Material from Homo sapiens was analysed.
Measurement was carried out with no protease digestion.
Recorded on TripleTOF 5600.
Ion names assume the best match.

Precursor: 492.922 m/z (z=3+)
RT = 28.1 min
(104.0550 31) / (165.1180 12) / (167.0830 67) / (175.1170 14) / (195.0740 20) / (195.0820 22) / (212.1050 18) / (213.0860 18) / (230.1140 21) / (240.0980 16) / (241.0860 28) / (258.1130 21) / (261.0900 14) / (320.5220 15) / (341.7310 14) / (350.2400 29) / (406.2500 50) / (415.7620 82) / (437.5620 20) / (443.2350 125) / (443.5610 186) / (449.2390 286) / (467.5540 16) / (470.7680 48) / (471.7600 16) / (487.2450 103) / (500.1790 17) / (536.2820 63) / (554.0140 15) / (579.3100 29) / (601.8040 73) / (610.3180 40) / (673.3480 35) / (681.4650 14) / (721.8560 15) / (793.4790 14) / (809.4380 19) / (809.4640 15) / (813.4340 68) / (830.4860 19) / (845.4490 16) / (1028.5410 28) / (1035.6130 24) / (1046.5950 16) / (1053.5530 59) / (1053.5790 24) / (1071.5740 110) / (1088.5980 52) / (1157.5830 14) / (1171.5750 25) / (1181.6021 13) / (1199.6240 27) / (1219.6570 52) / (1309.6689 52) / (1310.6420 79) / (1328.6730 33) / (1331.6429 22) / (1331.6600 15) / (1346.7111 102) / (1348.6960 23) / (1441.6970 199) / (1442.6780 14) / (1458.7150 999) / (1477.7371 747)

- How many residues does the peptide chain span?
  11 residues long.

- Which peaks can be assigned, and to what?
  415.7620 [y6++]; 1088.5980 [y8+ +EE]; 1219.6570 [y9+ +M]; 610.3180 [y9++]; 1348.6960 [y10+ +E]; 258.1130 [b2+ +QE]; 1171.5750 [b9+]; 471.7600 [y7-NH3++]; 1071.5740 [y8-NH3+]; 536.2820 [y8-NH3++]; 601.8040 [y9-NH3++]; 1331.6600 [y10-NH3+]; 240.0980 [b2-H2O+]; 241.0860 [b2-NH3+]; 500.1790 [b4-H2O+]; 1309.6689 [b10-H2O+]; 1310.6420 [b10-NH3+]; 230.1140 [a2+]; 487.2450 [precursor-NH3+++]; 104.0550 [M immonium]

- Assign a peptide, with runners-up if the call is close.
  QEMEERRIVRM
Confidence in the match: 0.99

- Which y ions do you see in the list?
  y6, y8, y9 and y10.